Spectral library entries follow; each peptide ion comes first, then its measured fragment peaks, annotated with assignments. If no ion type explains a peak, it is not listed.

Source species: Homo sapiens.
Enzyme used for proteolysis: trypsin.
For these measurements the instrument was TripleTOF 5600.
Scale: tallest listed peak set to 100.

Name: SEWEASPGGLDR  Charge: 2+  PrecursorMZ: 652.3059
175.118 43 y1+
403.165 39 b3+
517.281 47 y5+
532.202 43 b4+
535.754 34 y10-NH3++
603.247 21 b5+
701.351 100 y7+
772.385 39 y8+
883.434 63 y9-H2O+
901.426 86 y9+
1087.503 23 y10+
Probability correct: 0.99

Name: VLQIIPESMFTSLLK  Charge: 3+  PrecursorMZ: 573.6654
86.096 44 Imm-L/I
120.080 68 Imm-F
147.111 25 y1+
185.164 25 a2+
260.197 40 y2+
341.212 43 b3+
454.304 71 b4+
460.320 38 y4+
468.318 32 int. LQII
561.369 43 y5+
567.391 67 b5+
708.436 100 y6+
839.474 42 y7+
880.499 26 b8+
926.495 62 y8+
Probability correct: 0.99

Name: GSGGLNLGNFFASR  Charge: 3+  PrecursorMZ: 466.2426
86.097 10 Imm-L/I
120.081 51 Imm-F
145.061 7 b2+
228.139 10 int. LN
245.129 12 y2-NH3+
259.111 8 b4+
262.150 16 y2+
314.172 6 y5++
333.193 100 y3+
344.199 8 a5+
354.178 8 b5-H2O+
372.195 16 b5+
463.241 9 y4-NH3+
468.234 10 b6-H2O+
469.212 15 b6-NH3+
480.265 92 y4+
609.304 8 y5-H2O+
627.333 51 y5+
741.385 52 y6+
752.386 8 b9-H2O+
753.369 20 b9-NH3+
770.403 11 b9+
780.378 8 y7-H2O+
781.378 22 y7-NH3+
798.393 29 y7+
900.438 11 b10-NH3+
911.471 8 y8+
917.466 8 b10+
1025.534 12 y9+
Probability correct: 0.99